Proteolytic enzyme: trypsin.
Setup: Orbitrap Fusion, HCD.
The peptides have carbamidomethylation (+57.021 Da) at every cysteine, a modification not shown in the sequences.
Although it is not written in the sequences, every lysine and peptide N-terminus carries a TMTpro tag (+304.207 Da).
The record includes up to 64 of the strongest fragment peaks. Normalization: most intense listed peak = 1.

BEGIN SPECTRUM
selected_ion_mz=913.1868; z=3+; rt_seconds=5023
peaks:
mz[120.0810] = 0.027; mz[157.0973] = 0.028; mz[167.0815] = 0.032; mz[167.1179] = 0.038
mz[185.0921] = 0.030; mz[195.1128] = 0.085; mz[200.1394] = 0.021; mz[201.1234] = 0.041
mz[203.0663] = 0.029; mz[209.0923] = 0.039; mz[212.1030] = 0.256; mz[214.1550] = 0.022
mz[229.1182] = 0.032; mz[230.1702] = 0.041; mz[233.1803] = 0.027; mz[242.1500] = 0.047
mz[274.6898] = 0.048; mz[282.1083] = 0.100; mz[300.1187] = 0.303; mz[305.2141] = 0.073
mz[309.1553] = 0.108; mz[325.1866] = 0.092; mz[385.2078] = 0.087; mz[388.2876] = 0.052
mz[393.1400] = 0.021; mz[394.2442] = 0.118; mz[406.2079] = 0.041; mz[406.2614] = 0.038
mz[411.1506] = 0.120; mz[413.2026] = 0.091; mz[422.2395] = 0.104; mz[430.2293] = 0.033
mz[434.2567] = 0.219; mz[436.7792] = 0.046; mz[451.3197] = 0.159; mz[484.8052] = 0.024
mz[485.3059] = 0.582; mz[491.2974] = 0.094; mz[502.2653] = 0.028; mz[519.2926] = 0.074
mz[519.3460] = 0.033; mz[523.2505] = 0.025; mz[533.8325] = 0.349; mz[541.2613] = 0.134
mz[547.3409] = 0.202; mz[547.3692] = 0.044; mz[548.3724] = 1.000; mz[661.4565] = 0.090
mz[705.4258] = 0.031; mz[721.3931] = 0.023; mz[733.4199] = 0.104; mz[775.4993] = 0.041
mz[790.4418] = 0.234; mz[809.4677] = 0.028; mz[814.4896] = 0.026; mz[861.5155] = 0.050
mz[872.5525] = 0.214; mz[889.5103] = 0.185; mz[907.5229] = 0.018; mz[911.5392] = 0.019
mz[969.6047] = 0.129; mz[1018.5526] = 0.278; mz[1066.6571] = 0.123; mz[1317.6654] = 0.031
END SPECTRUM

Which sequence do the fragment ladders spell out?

Converting the precursor at m/z 913.1868 (3+) to neutral mass gives 2736.539 Da.

The y-ion series, read from the C-terminus, with a start of 19.018 (water plus a proton):
y1 451.3197: +432.3019 = K(+304.21)
y2 548.3724: +97.0527 = P
y3 661.4565: +113.0841 = L/I
y4 775.4993: +114.0428 = N
y5 872.5525: +97.0532 = P
y6 969.6047: +97.0522 = P
y7 1066.6571: +97.0524 = P
Final y -> MH+: 1670.89 = a gap (residues unknown)

Reading from the N-terminal end, the b series starts at a proton (1.007):
b1 434.2567: +433.2494 = E with the terminal +304.21
b2 547.3409: +113.0842 = L/I
b3 733.4199: +186.0790 = W
b4 790.4418: +57.0219 = G
b5 889.5103: +99.0685 = V
b6 1018.5526: +129.0423 = E
b 1317.6654: +299.1128 = a gap (residues unknown)

Joining the ladders at b 1317.6654 and y 1066.6571: 354.23 = a gap (residues unknown)

That gives ELWGVE<gap 299.1128><gap 354.23>PPPNLPK; these steps do not settle the rest. Mass does not tell L from I, so L stands for either.

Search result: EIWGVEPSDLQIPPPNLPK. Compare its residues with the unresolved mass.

PSD weighs 299.112, for the gap of 299.1128.
LQI weighs 354.227, for the gap of 354.23.
Calculated mass 2736.535 Da; observed 2736.539 Da.

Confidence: 99%
Ions assigned:
* 157.0973 = int GV
* 167.0815 = int PS-H2O
* 167.1179 = int PP-CO
* 185.0921 = int PS
* 195.1128 = int PP
* 201.1234 = int VE-CO
* 203.0663 = int SD
* 212.1030 = int PN
* 214.1550 = int LQ-CO
* 229.1182 = int VE
* 242.1500 = int LQ
* 274.6898 = y2++
* 282.1083 = int PSD-H2O
* 300.1187 = int PSD
* 305.2141 = whole tag
* 309.1553 = int PPN
* 325.1866 = int PNL
* 406.2079 = int PPPN
* 406.2614 = a1+
* 413.2026 = int VEPS
* 422.2395 = int PPNL
* 434.2567 = b1+
* 436.7792 = y5++
* 451.3197 = y1+
* 485.3059 = y6++
* 519.2926 = int PPPNL
* 519.3460 = a2+
* 533.8325 = y7++
* 541.2613 = int PSDLQ
* 547.3409 = b2+
* 548.3724 = y2+
* 661.4565 = y3+
* 705.4258 = a3+
* 733.4199 = b3+
* 775.4993 = y4+
* 790.4418 = b4+
* 861.5155 = a5+
* 872.5525 = y5+
* 889.5103 = b5+
* 969.6047 = y6+
* 1018.5526 = b6+
* 1066.6571 = y7+
* 1317.6654 = b9+